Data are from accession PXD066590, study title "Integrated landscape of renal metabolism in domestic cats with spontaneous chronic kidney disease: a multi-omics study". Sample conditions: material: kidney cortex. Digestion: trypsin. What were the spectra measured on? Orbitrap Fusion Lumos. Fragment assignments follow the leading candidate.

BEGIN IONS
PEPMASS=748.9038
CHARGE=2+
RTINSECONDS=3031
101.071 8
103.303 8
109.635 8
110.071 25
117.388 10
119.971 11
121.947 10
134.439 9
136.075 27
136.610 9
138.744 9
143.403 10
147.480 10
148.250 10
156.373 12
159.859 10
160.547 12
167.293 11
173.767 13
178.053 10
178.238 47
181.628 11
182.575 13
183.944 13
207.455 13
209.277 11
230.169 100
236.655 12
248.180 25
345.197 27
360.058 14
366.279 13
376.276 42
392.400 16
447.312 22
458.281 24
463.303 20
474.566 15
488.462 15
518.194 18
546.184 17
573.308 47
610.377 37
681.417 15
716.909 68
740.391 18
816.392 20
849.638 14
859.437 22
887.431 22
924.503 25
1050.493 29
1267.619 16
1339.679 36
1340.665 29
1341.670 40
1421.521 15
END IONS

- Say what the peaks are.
  y1+ +K[TMT6plex] 376.276, y2+ +A 447.312, y3+ +Y 610.377, y4+ +A 681.417, y6+ +EN 924.503, b1+ +[TMT6plex]-D 345.197, b2+ +I 458.281, b3+ +D 573.308, b5+ +EN 816.392, b6+ +A 887.431, b7+ +Y 1050.493, a6+ 859.437, parent-NH3++ 740.391, Imm-Y 136.075, whole tag 230.169

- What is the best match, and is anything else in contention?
  [TMT6plex]-DIDENAYAK[TMT6plex] 99%

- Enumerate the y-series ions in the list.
  y1, y2, y3, y4 and y6.

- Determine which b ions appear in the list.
  b1, b2, b3, b5, b6 and b7.

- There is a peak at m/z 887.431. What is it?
  m/z 887.431 is assigned as b6+, that is, the first 6 residues (DIDENA), charge 1+.